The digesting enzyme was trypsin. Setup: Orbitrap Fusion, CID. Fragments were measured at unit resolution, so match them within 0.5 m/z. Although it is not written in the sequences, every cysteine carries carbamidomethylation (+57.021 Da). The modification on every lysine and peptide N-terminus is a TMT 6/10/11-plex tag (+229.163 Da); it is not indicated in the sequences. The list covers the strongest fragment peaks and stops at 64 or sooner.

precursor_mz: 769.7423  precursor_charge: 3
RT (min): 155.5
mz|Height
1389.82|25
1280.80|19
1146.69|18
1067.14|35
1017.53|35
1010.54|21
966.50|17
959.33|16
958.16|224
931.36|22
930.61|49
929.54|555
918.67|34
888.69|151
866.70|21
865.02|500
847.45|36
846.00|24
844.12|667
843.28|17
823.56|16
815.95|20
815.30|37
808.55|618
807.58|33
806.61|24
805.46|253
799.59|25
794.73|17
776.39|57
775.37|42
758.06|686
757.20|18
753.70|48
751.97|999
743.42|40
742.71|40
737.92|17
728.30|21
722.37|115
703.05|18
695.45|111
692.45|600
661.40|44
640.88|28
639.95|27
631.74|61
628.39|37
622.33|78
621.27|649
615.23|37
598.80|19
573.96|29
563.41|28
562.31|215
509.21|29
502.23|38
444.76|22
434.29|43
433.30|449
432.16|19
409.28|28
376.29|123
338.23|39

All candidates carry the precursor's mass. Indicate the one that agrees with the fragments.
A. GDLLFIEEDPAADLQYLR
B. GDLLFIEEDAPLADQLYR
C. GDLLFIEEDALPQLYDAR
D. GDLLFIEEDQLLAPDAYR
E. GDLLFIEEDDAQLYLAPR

Final answer: D, GDLLFIEEDQLLAPDAYR.

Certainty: very strong
Fragment assignments:
y2: 338.23
y3: 409.28
y5: 621.27
b4: 628.39
y6: 692.45
b10^2: 695.45
b11^2: 751.97
y13-H2O^2: 758.06
b5: 775.37
b12-H2O^2: 799.59
y7: 805.46
y7 isotope: 806.61
b12^2: 808.55
b13^2: 844.12
b6: 888.69
y8: 918.67
b7: 1017.53
b17^2: 1067.14
b8: 1146.69
b10: 1389.82